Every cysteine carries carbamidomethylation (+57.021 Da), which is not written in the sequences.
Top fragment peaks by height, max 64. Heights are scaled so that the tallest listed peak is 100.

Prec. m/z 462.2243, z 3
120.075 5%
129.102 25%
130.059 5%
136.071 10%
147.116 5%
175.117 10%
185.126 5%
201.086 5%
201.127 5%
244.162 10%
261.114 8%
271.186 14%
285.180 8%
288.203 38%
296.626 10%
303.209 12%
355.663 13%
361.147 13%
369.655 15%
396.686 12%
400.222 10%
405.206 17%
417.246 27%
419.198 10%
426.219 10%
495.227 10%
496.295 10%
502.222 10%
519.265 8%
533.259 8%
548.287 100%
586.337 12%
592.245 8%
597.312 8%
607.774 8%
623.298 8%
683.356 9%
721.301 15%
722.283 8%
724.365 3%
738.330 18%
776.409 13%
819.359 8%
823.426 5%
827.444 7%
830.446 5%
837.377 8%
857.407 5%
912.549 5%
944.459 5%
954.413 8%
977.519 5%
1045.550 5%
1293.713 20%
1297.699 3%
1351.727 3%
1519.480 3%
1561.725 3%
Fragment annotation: 175.117 = y1; 288.203 = y2; 417.246 = y3; 548.287 = y4; 776.409 = y6; 495.227 = b4; 738.330 = b6; 369.655 = b6^2; 837.377 = b7; 419.198 = b7^2; 400.222 = y3-NH3; 592.245 = b5-NH3; 296.626 = b5-NH3^2; 721.301 = b6-NH3; 361.147 = b6-NH3^2; 819.359 = b7-H2O
Likeliest peptide: KNHDNEVMELR
P(correct): 0.99
Lower-ranked matches: none close
Formula: C56H93N19O20S | Theoretical neutral mass: 1383.6565 Da | Bond coverage: 7 of 10 | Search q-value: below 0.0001 | Neutral mass: 1383.651 Da | Order taken from the database: K1-D4

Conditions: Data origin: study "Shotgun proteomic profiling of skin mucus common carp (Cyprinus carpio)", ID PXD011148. Taxonomy: Cyprinus carpio. Sample conditions: material: skin mucus; treatment: Ichthyophthirius multifiliis exposure by cohabitation; time: 9 days post-exposure; group: exposed 9 days. The digestion used trypsin. MS instrument: TripleTOF 5600.